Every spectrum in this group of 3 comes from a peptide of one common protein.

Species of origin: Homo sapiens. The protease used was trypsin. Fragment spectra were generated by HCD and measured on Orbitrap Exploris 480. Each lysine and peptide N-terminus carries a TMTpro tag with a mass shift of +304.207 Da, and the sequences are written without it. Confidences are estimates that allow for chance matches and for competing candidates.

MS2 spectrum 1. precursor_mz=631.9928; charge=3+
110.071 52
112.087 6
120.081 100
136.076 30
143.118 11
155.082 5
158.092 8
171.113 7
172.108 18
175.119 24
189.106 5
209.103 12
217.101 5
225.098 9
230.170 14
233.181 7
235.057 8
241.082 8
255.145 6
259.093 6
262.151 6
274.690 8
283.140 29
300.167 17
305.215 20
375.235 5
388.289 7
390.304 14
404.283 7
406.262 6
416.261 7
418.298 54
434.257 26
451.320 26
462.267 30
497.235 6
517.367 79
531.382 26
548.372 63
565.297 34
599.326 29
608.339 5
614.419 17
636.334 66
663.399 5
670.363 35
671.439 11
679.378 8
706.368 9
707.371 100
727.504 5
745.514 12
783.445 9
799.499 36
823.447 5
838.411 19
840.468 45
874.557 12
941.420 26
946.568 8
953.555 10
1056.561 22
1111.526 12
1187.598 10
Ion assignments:
110.071: imm(H)
112.087: imm(R-NH3)
143.118: int. LG-CO
158.092: y(1)-NH3
171.113: int. LG
175.119: y(1)
189.106: int. CL-CO
209.103: int. AH
217.101: int. CL
225.098: int. HS
235.057: int. MC
262.151: y(2)
300.167: y(5)^2+
305.215: whole tag
375.235: y(3)
406.262: a(1)
434.257: b(1)
462.267: y(4)
565.297: b(2)
599.326: y(5)
608.339: a(3)
636.334: b(3)
670.363: y(6)
679.378: a(4)
707.371: b(4)
783.445: y(7)
823.447: y(8)-NH3
838.411: b(5)
840.468: y(8)
941.420: b(6)
953.555: y(9)
1056.561: y(10)
1111.526: b(8)
1187.598: y(11)
Best candidate: EMAAMCLGLAHSLSR
P(correct): 0.99

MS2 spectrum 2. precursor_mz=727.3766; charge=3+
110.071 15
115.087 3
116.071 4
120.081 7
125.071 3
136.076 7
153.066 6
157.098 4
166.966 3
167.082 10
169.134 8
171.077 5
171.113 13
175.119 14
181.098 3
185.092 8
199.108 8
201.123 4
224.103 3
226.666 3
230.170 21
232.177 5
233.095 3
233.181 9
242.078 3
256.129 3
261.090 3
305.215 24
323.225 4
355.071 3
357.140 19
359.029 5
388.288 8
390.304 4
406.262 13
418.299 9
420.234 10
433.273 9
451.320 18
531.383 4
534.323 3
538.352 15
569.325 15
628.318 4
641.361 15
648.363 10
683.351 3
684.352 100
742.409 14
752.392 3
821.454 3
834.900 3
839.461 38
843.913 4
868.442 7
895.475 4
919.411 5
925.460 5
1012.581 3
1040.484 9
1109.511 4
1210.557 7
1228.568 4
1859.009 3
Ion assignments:
136.076: imm(Y)
157.098: int. PS-CO
167.082: int. PS-H2O
171.113: int. PT-CO
181.098: int. PT-H2O
185.092: int. PS
199.108: int. PT
305.215: whole tag
357.140: int. DPSG
406.262: b(1)
420.234: y(5)^2+
451.320: y(1)
538.352: y(2)
569.325: b(2)
641.361: y(3)
684.352: b(3)
742.409: y(4)
821.454: y(5)-H2O
839.461: y(5)
868.442: b(5)
925.460: b(6)
1040.484: b(7)
1109.511: b(8)-H2O
1210.557: b(9)-H2O
1228.568: b(9)
Best candidate: TYDPSGDSTLPTCSK
P(correct): 0.99

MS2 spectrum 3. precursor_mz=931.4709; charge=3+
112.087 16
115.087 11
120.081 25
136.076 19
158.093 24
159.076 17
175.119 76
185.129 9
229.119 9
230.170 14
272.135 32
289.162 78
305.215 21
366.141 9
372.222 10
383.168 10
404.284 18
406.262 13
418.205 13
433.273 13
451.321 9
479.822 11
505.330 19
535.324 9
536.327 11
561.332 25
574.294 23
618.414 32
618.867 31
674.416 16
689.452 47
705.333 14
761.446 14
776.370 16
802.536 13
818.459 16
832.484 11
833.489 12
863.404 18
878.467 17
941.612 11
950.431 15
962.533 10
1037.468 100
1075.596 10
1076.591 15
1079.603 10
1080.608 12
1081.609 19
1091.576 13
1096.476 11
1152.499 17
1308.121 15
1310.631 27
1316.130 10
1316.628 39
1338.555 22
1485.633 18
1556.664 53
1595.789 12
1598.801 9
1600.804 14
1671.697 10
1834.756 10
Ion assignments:
112.087: imm(R-NH3)
120.081: imm(F)
136.076: imm(Y)
158.093: y(1)-NH3
159.076: int. SA
175.119: y(1)
185.129: int. LA
229.119: int. VE
272.135: y(2)-NH3
289.162: y(2)
305.215: whole tag
406.262: b(1)
418.205: y(3)
479.822: b(6)^2+
505.330: b(2)
574.294: y(5)
618.414: b(3)
618.867: b(8)^2+
689.452: b(4)
705.333: y(6)
776.370: y(7)
802.536: b(5)
863.404: y(8)
878.467: b(13)^2+
941.612: b(6)-NH3
950.431: y(9)
1037.468: y(10)
1152.499: y(11)
1338.555: y(13)
1485.633: y(14)
1556.664: y(15)
1671.697: y(16)
1834.756: y(17)
Best candidate: TVLAIRYDAFGEDSSSAMGVENR
P(correct): 0.99

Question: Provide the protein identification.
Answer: Nucleolar protein 58 (NOP58, Q9Y2X3).

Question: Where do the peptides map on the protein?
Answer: EMAAMCLGLAHSLSR (134-148), TVLAIRYDAFGEDSSSAMGVENR (366-388), TYDPSGDSTLPTCSK (427-441).

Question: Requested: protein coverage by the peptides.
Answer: 10% coverage, from 53 of 529 residues.